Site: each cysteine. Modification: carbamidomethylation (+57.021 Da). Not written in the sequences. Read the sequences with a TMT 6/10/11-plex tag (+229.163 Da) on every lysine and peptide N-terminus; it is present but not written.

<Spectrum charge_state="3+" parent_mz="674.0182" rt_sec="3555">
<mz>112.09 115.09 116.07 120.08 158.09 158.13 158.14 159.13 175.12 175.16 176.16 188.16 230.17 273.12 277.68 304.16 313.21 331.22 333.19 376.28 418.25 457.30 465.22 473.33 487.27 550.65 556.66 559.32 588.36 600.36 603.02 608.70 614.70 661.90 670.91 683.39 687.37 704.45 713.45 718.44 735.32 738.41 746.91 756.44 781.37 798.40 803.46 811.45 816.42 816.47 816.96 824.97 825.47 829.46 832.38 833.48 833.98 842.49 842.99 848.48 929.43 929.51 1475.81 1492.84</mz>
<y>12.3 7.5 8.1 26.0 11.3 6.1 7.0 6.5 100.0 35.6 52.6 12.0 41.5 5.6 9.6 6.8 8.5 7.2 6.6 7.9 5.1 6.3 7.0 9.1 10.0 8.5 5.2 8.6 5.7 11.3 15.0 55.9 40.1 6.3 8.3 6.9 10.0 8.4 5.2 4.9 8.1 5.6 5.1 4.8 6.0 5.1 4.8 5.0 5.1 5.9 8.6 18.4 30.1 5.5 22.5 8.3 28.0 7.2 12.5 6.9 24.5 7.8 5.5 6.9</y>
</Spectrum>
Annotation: 175.12 -> y1; 559.32 -> y5; 687.37 -> y6; 816.42 -> y7; 929.51 -> y8; 158.09 -> y1-17; 273.12 -> y2-17; 798.40 -> y7-18; 756.44 -> y11-98^2+; 816.96 -> b10-98^2+; 112.09 -> immonium R-17; 230.17 -> intact tag
Proposed peptides:
1. T[Phospho]KS[Phospho]RIEQGIVDR | almost certain, 99%
PTMs: phosphorylation on T1 and phosphorylation on S3 | Molecular formula: C74[13C]8H146N22[15N]2O30P2 | Error: +0.3 ppm | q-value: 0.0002 | Protein match: Volume-regulated anion channel subunit LRRC8A (LRRC8A, Q8IWT6) | Protein's organism: Homo sapiens | Observed mass: 2019.033 Da

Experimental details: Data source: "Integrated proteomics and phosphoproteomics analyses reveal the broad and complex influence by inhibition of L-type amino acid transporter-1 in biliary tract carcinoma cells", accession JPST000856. The sample was prepared from Homo sapiens. Sample details: strain: KKU-100; material: biliary tract cancer cells; extract: IMAC phosphopeptide enrichment. Cleaved with trypsin. The mass spectrometer used for acquisition was Q Exactive.